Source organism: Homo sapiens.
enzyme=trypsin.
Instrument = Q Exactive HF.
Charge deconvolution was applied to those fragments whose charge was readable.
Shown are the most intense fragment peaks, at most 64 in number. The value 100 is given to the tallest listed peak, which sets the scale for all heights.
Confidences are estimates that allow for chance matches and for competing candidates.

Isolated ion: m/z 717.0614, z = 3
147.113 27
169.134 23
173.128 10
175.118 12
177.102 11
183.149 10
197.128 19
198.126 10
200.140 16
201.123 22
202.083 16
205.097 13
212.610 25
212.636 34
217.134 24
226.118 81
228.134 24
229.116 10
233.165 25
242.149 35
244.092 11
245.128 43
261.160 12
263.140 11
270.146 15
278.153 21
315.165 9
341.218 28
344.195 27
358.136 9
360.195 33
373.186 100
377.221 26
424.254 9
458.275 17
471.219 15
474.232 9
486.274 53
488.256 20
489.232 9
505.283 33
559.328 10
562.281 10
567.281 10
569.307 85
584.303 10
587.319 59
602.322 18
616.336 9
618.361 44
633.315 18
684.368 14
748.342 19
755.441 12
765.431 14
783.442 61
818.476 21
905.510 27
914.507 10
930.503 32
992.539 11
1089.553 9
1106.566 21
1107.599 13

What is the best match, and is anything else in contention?
PQFITPVFINSSSIIQVMK
Estimated probability: 0.99

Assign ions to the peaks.
373.186 [b3], 569.307 [b5-H2O], 226.118 [b2], 783.442 [b7], 587.319 [b5], 486.274 [b4], 618.361 [y5], 242.149 [internal-IQ], 505.283 [y4], 360.195 [y3-NH3], 930.503 [b8], 341.218 [internal-IQV], 344.195 [internal-PVF], 905.510 [y8], 147.113 [y1], 377.221 [y3], 233.165 [internal-FI-CO], 228.134 [internal-IN], 169.134 [internal-PV-CO], 201.123 [internal-SI], 278.153 [y2], 1106.566 [y10], 818.476 [y7], 488.256 [y4-NH3], 197.128 [internal-PV], 458.275 [a4], 202.083 [internal-NS], 200.140 [internal-IN-CO], 684.368 [b6], 765.431 [b7-H2O], 261.160 [internal-FI], 755.441 [a7], 992.539 [y9], 173.128 [internal-SI-CO], 198.126 [a2], 315.165 [internal-INS], 1089.553 [y10-NH3]

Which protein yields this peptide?
Nuclear receptor coactivator 6 (NCOA6, Q14686), residues 1653 to 1671.

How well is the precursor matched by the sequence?
Calc. m/z 717.0624, error -1.4 ppm.

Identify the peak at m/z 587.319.
It is b5 at m/z 587.319: the first 5 residues (PQFIT), charge 1+.